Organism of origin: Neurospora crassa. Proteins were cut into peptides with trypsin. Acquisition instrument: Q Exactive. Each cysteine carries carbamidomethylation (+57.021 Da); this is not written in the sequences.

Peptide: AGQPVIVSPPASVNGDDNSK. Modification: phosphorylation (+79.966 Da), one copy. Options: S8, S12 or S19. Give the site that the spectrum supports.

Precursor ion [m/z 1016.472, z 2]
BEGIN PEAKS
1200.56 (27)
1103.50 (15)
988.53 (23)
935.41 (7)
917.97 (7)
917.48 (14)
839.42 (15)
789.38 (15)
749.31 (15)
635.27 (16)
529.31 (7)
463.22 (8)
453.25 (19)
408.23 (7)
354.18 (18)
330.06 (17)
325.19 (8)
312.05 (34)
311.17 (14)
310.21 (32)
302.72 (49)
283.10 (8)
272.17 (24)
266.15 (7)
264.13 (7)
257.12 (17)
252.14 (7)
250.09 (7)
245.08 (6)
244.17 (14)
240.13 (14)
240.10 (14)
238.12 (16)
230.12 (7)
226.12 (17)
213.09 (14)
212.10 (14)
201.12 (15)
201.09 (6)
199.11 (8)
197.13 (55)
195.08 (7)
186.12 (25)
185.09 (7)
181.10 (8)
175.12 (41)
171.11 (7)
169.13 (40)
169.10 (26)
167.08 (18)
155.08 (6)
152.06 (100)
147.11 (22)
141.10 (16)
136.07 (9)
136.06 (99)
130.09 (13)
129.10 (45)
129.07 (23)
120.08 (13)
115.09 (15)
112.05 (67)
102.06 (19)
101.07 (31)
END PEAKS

S8 is the modified position, so the peptide reads AGQPVIVS(+79.97)PPASVNGDDNSK. When tested against y9+ at 935.41, y11+ at 1103.50 and y12+ at 1200.56, the placement at S8 holds and the placement at S12 does not. The fragment evidence, y6+ at 635.27, y11+ at 1103.50 and y12+ at 1200.56, agrees with S8 but not with S19.

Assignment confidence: 0.99
Assigned peaks: 147.11 (y1+), 463.22 (y4+), 635.27 (y6+), 749.31 (y7+), 935.41 (y9+), 1103.50 (y11+), 1200.56 (y12+), 129.07 (b2+), 257.12 (b3+), 354.18 (b4+), 453.25 (b5+), 129.10 (y1-H2O+), 130.09 (y1-NH3+), 839.42 (y17-H3PO4++), 240.10 (b3-NH3+), 101.07 (a2+)